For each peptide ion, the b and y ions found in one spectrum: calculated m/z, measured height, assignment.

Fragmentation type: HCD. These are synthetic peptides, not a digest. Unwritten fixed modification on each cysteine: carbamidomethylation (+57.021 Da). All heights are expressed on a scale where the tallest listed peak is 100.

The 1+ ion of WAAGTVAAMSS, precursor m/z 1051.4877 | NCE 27
1) 258.124 <29.2%> "b2"
2) 329.161 <24.6%> "b3"
3) 386.182 <16.9%> "b4"
4) 487.230 <41.5%> "b5"
5) 565.265 <27.7%> "y6"
6) 586.298 <81.5%> "b6"
7) 657.336 <89.2%> "b7"
8) 728.373 <100.0%> "b8"
9) 794.371 <23.1%> "y9"
10) 859.413 <75.4%> "b9"

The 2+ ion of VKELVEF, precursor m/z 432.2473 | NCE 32
1) 166.086 <100.0%> "y1"
2) 228.171 <5.0%> "b2"
3) 295.129 <4.0%> "y2"
4) 357.213 <12.0%> "b3"
5) 470.297 <29.0%> "b4"
6) 569.366 <28.0%> "b5"
7) 698.408 <9.0%> "b6"

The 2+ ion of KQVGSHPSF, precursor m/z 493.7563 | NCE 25
1) 253.118 <7.0%> "y2"
2) 257.161 <6.0%> "b2"
3) 319.174 <4.0%> "b6++"
4) 350.171 <94.0%> "y3"
5) 356.229 <10.0%> "b3"
6) 367.701 <5.0%> "b7++"
7) 411.217 <53.0%> "b8++"
8) 429.709 <5.0%> "y8++"
9) 487.230 <5.0%> "y4"
10) 500.283 <6.0%> "b5"
11) 631.283 <23.0%> "y6"
12) 637.342 <100.0%> "b6"
13) 730.352 <53.0%> "y7"
14) 858.410 <47.0%> "y8"

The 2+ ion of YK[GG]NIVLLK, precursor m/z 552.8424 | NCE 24
1) 147.113 <56.0%> "y1"
2) 260.197 <41.0%> "y2"
3) 373.281 <38.0%> "y3"
4) 406.208 <27.0%> "b2"
5) 423.248 <7.0%> "b6++"
6) 471.311 <21.0%> "y7++"
7) 472.349 <18.0%> "y4"
8) 520.251 <9.0%> "b3"
9) 585.433 <11.0%> "y5"
10) 633.336 <12.0%> "b4"
11) 699.476 <100.0%> "y6"
12) 732.404 <29.0%> "b5"
13) 845.488 <52.0%> "b6"
14) 941.614 <21.0%> "y7"
15) 958.572 <44.0%> "b7"

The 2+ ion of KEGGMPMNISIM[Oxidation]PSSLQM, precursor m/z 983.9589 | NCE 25
1) 150.058 <1.0%> "y1"
2) 258.145 <2.0%> "b2"
3) 278.117 <36.0%> "y2"
4) 372.188 <2.0%> "b4"
5) 391.201 <9.0%> "y3"
6) 478.233 <5.0%> "y4"
7) 503.228 <42.0%> "b5"
8) 565.265 <2.0%> "y5"
9) 600.281 <2.0%> "b6"
10) 653.304 <9.0%> "b12++"
11) 662.318 <100.0%> "y6"
12) 701.830 <2.0%> "b13++"
13) 731.321 <12.0%> "b7"
14) 745.346 <11.0%> "b14++"
15) 788.862 <6.0%> "b15++"
16) 809.353 <35.0%> "y7"
17) 909.433 <24.0%> "b17++"
18) 922.437 <3.0%> "y8"
19) 958.448 <56.0%> "b9"
20) 1009.469 <21.0%> "y9"
21) 1045.480 <10.0%> "b10"
22) 1122.553 <3.0%> "y10"
23) 1158.565 <35.0%> "b11"
24) 1236.596 <1.0%> "y11"
25) 1305.600 <48.0%> "b12"
26) 1464.690 <4.0%> "y13"
27) 1489.685 <3.0%> "b14"

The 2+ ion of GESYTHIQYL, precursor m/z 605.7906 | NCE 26
1) 132.102 <26.0%> "y1"
2) 187.071 <45.0%> "b2"
3) 274.103 <10.0%> "b3"
4) 295.165 <69.0%> "y2"
5) 423.224 <3.0%> "y3"
6) 458.712 <9.0%> "b8++"
7) 512.759 <2.0%> "y8++"
8) 540.243 <12.0%> "b9++"
9) 673.367 <6.0%> "y5"
10) 675.273 <10.0%> "b6"
11) 774.414 <14.0%> "y6"
12) 788.357 <24.0%> "b7"
13) 916.416 <100.0%> "b8"
14) 937.478 <12.0%> "y7"
15) 1024.510 <52.0%> "y8"
16) 1079.479 <34.0%> "b9"

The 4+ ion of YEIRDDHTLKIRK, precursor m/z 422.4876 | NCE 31
1) 147.113 <39.0%> "y1"
2) 272.700 <3.0%> "y4++"
3) 293.113 <6.0%> "b2"
4) 303.214 <4.0%> "y2"
5) 329.242 <3.0%> "y5++"
6) 337.542 <3.0%> "y8+++"
7) 379.766 <15.0%> "y6++"
8) 416.298 <22.0%> "y3"
9) 427.918 <3.0%> "y10+++"
10) 448.295 <12.0%> "y7++"
11) 465.209 <4.0%> "b7++"
12) 465.612 <56.0%> "y11+++"
13) 505.809 <6.0%> "y8++"
14) 508.627 <100.0%> "y12+++"
15) 515.733 <4.0%> "b8++"
16) 544.393 <28.0%> "y4"
17) 657.477 <18.0%> "y5"
18) 758.525 <9.0%> "y6"
19) 792.352 <3.0%> "b6"

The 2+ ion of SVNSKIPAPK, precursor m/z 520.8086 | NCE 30
1) 147.113 <18.0%> "y1"
2) 187.108 <30.0%> "b2"
3) 244.166 <32.0%> "y2"
4) 315.203 <6.0%> "y3"
5) 370.737 <3.0%> "y7++"
6) 412.255 <54.0%> "y4"
7) 427.758 <51.0%> "y8++"
8) 447.756 <17.0%> "b9++"
9) 477.293 <5.0%> "y9++"
10) 516.278 <4.0%> "b5"
11) 525.340 <20.0%> "y5"
12) 629.362 <10.0%> "b6"
13) 740.466 <2.0%> "y7"
14) 797.452 <6.0%> "b8"
15) 854.509 <100.0%> "y8"
16) 894.504 <26.0%> "b9"